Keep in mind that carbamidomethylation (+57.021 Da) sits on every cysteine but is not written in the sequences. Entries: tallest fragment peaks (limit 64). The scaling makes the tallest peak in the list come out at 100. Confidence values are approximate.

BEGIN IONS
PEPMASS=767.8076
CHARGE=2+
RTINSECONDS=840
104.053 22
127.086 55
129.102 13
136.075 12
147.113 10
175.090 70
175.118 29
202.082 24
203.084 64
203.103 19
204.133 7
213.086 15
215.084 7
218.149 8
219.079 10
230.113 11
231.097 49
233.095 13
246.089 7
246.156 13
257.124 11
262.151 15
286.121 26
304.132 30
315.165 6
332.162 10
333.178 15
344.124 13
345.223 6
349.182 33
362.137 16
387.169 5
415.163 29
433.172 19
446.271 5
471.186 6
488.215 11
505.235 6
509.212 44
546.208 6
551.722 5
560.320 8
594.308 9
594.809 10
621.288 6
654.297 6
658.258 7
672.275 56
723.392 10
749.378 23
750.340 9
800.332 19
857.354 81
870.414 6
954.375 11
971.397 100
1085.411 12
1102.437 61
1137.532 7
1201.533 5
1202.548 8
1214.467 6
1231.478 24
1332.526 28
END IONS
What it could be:
* AMTEMNGQYCSSR (firm, 99%)
Mods: only the fixed ones; Elemental formula: C59H95N19O23S3; Theoretical neutral mass: 1533.6010 Da; Matched intensity: 73%; Bonds covered: 11 of 12; Precursor neutral mass: 1533.601 Da
Fragment ions: immonium M 104.053, immonium Y 136.075, a(2) 175.090, y(1) 175.118, b(2) 203.084, TE-CO internal 203.103, TE-H2O internal 213.086, MT-H2O internal 215.084, TE internal 231.097, MT internal 233.095, MN internal 246.089, y(2) 262.151, b(3)-H2O 286.121, b(3) 304.132, MTE-H2O internal 344.124, y(3) 349.182, MTE internal 362.137, b(4)-H2O 415.163, b(4) 433.172, y(4) 509.212, b(5)-H2O 546.208, y(9) 2+ 551.722, y(11)-NH3 2+ 658.258, y(5) 672.275, y(6) 800.332, y(7) 857.354, y(8)-NH3 954.375, y(8) 971.397, y(9)-NH3 1085.411, y(9) 1102.437, y(10) 1231.478, y(11) 1332.526

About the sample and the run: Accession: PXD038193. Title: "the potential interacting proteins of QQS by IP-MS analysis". This sample is of Arabidopsis thaliana origin. Recorded for this sample: material: anthers; time: flower stage 12-15; genotype: QQS overexpression (35S:QQS-Flag); extract: anti-FLAG immunoprecipitation. Protease for the digest: trypsin. Peptides were fragmented with HCD and the spectra were recorded on LTQ.